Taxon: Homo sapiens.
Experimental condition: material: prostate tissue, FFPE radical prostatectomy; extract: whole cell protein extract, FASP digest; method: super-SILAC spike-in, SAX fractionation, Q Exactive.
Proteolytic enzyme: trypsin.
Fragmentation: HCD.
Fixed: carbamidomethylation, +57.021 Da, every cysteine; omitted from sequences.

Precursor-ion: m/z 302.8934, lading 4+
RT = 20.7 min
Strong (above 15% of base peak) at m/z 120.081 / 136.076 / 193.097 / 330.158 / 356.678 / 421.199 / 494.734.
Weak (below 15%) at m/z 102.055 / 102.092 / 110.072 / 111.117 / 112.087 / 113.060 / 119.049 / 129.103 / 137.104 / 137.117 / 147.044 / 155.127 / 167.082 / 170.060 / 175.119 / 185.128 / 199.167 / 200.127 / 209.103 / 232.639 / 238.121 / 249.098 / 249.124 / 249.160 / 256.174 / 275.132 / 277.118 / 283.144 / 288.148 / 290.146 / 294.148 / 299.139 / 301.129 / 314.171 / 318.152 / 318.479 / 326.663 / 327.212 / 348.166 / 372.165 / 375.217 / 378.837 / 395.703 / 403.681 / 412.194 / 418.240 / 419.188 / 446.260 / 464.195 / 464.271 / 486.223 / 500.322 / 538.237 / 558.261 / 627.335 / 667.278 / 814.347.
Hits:
1) GYFEHREDR | 99%
Precursor mass error: +6.2 ppm | Cleavages seen: 7 of 8 | Species: Homo sapiens | Measured neutral mass: 1207.544 Da | Residues the ladder does not order: G1-Y2
Explained peaks: 102.055 (imm E) | 110.072 (imm H) | 112.087 (imm R-NH3) | 120.081 (imm F) | 136.076 (imm Y) | 175.119 (y1) | 193.097 (a2) | 238.121 (y5+++) | 249.124 (internal FE-CO) | 277.118 (internal FE) | 288.148 (y4++) | 290.146 (y2) | 330.158 (y7+++) | 348.166 (y5-NH3++) | 356.678 (y5++) | 412.194 (y6-H2O++) | 419.188 (y3) | 421.199 (y6++) | 486.223 (y7-NH3++) | 494.734 (y7++) | 538.237 (internal HRED) | 558.261 (y4-NH3)